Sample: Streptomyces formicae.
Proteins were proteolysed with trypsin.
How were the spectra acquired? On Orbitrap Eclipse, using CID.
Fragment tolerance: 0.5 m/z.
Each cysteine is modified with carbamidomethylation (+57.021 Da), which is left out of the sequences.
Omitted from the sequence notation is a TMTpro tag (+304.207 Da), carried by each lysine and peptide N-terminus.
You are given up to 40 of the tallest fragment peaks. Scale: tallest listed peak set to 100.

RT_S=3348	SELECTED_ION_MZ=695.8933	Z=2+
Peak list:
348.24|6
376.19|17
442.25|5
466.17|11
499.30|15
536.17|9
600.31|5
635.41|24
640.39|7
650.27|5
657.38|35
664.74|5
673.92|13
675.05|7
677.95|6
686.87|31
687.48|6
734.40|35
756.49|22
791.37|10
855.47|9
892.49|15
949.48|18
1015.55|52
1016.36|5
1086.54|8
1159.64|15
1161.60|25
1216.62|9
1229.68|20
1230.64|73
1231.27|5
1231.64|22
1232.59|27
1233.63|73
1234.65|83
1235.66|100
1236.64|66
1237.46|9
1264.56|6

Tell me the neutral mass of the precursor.
1389.772 Da; that is (m/z − 1.00728) times 2.

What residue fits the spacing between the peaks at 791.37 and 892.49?
Gap of 101.12 observed, consistent with residue mass 101.05 for threonine (T).

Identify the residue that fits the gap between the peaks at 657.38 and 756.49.
A residue mass of 99.07, that of valine (V), matches the observed gap of 99.11.

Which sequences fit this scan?
1. ACVVGTGPIGR: high, 99%

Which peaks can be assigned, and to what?
m/z 348.24: a1
m/z 376.19: b1
m/z 442.25: y4
m/z 499.30: y5
m/z 536.17: b2
m/z 600.31: y6
m/z 635.41: b3
m/z 640.39: y7-NH3
m/z 657.38: y7
m/z 686.87: p-H2O++
m/z 734.40: b4
m/z 756.49: y8
m/z 791.37: b5
m/z 855.47: y9
m/z 892.49: b6
m/z 949.48: b7
m/z 1015.55: y10
m/z 1016.36: y10 iso1
m/z 1159.64: b9
m/z 1216.62: b10

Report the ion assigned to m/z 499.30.
m/z 499.30: y5, the last 5 residues (GPIGR), charge 1+.

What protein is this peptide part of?
D-3-phosphoglycerate dehydrogenase (KY5_2969, A0A291Q918), residues 144 to 154.